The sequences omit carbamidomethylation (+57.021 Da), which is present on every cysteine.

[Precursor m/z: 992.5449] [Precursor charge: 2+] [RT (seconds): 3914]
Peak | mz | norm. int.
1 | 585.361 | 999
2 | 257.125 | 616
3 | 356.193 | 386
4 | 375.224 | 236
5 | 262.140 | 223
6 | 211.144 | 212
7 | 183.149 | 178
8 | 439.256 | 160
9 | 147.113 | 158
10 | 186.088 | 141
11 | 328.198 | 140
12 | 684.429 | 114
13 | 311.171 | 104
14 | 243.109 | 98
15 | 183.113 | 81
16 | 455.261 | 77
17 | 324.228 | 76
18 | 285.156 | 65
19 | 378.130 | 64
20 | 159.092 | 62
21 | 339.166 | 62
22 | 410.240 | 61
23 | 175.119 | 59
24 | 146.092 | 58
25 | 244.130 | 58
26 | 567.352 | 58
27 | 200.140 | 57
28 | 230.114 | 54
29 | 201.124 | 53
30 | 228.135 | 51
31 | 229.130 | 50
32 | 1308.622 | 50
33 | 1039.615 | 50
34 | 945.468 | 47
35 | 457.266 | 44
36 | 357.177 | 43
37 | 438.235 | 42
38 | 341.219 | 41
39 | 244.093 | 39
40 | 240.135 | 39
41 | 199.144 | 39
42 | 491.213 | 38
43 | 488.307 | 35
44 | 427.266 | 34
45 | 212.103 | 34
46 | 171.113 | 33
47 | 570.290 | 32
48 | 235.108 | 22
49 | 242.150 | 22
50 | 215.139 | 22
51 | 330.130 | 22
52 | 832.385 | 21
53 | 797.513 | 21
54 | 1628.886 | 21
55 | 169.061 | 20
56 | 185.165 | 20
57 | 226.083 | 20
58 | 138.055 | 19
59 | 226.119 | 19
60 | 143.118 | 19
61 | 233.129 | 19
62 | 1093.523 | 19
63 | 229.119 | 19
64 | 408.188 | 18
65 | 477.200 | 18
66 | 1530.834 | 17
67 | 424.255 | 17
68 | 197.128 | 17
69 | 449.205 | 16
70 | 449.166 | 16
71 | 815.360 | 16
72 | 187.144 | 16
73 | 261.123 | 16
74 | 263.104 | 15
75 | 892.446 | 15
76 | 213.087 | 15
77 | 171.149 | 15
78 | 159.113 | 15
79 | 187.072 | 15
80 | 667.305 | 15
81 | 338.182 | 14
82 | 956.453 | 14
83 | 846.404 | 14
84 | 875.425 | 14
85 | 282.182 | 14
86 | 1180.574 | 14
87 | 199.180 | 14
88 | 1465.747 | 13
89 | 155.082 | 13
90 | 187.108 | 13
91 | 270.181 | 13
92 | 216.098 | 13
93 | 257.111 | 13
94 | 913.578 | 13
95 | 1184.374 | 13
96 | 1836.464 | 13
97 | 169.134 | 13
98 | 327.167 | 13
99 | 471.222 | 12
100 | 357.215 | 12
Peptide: AGQVVDDFINQLVPLLDK
Confidence in the match: 0.99
Other candidates: none found
Molecular formula: C90H146N22O28
Theoretical neutral mass: 1983.0677 Da
Precursor mass error: +3.8 ppm
Cleavages seen: 13 of 17
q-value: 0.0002
Source protein: 6-phosphogluconate dehydrogenase, decarboxylating (gnd, A0AAW4ALD8)
Position in protein: 76-93
Organism: Vibrio anguillarum
Precursor neutral mass: 1983.075 Da
Stretches of unproven order: A1-Q3, D7-F8, N10-Q11
Annotated peaks:
| m/z | ion |
|---|---|
| 585.36 | y5 |
| 257.13 | b3 |
| 356.19 | b4 |
| 375.22 | y3 |
| 262.14 | y2 |
| 211.14 | int PL |
| 183.15 | int PL-CO |
| 439.26 | int PLLD |
| 147.11 | y1 |
| 186.09 | int GQ |
| 328.20 | a4 |
| 684.43 | y6 |
| 243.11 | int NQ |
| 455.26 | b5 |
| 324.23 | int PLL |
| 285.16 | int GQV |
| 378.13 | int DDF |
| 339.17 | b4-NH3 |
| 244.13 | y2-H2O |
| 567.35 | y5-H2O |
| 200.14 | int QV-CO |
| 201.12 | int LD-CO |
| 228.14 | int QV |
| 229.13 | a3 |
| 1039.62 | y9 |
| 945.47 | b9 |
| 438.24 | b5-NH3 |
| 341.22 | int QLV |
| 199.14 | int VV |
| 491.21 | int DDFI |
| 488.31 | y4 |
| 427.27 | a5 |
| 570.29 | b6 |
| 235.11 | int DF-CO |
| 242.15 | int QL |
| 330.13 | int VDD |
| 832.39 | b8 |
| 797.51 | y7 |
| 1628.89 | y14 |
| 229.12 | int LD |
| 477.20 | int VDDF |
| 197.13 | int VP |
| 815.36 | b8-NH3 |
| 263.10 | int DF |
| 171.15 | int VV-CO |
| 667.31 | b7-H2O |
| 338.18 | b4-H2O |
| 169.13 | int VP-CO |
| 357.22 | y3-H2O |

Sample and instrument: The sample material stems from Vibrio anguillarum. Digestion protease: trypsin. The measurements used Q Exactive as the mass spectrometer and HCD for fragmentation.